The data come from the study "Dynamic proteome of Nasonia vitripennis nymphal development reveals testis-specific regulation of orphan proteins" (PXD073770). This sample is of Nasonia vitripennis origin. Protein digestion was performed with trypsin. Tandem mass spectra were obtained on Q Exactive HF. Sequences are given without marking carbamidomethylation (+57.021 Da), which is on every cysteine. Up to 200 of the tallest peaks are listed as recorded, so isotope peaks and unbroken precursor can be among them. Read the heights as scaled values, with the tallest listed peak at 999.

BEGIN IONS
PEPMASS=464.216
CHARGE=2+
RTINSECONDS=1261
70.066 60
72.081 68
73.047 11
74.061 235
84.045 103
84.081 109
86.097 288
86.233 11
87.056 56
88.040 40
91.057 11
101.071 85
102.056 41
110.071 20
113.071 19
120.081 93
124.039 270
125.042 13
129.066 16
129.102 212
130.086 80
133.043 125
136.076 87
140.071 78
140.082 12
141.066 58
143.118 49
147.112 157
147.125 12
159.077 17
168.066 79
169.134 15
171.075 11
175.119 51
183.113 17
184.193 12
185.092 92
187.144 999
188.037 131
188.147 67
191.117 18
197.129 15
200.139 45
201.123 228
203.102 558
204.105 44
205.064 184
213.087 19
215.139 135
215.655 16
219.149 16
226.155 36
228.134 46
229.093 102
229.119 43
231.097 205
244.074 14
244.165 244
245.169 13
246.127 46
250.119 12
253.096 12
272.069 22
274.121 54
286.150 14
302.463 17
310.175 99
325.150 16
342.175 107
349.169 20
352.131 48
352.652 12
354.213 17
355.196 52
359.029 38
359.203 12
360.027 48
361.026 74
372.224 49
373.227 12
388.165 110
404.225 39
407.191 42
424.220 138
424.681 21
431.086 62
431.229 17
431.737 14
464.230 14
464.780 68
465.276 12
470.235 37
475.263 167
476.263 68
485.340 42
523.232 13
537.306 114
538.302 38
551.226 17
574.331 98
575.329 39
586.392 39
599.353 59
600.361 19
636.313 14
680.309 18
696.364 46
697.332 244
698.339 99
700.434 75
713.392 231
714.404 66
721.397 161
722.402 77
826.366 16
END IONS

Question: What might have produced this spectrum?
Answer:
#1 TECLNYK	confident

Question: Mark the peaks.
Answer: 203.102 = a2; 86.097 = immonium L/I; 697.332 = y5; 74.061 = a1; 129.102 = y1-H2O; 231.097 = b2; 147.112 = y1; 424.220 = y3; 133.043 = immonium C(cam); 537.306 = y4; 388.165 = CLN internal; 84.081 = immonium K-NH3; 84.045 = immonium E-H2O; 698.339 = y5 isotope; 310.175 = y2; 136.076 = immonium Y; 130.086 = y1-NH3; 87.056 = immonium N; 204.105 = a2 isotope; 407.191 = y3-NH3; 102.056 = immonium E; 349.169 = y5++; 213.087 = b2-H2O; 680.309 = y5-NH3; 551.226 = CLNY internal
Likely co-fragmented peptide: GM[Oxidation]FVATQR, 2+, precursor 463.23. Ions: 175.119 = y1; 205.064 = b2; 352.131 = b3; 404.225 = y3; 475.263 = y4; 574.331 = y5; 721.397 = y6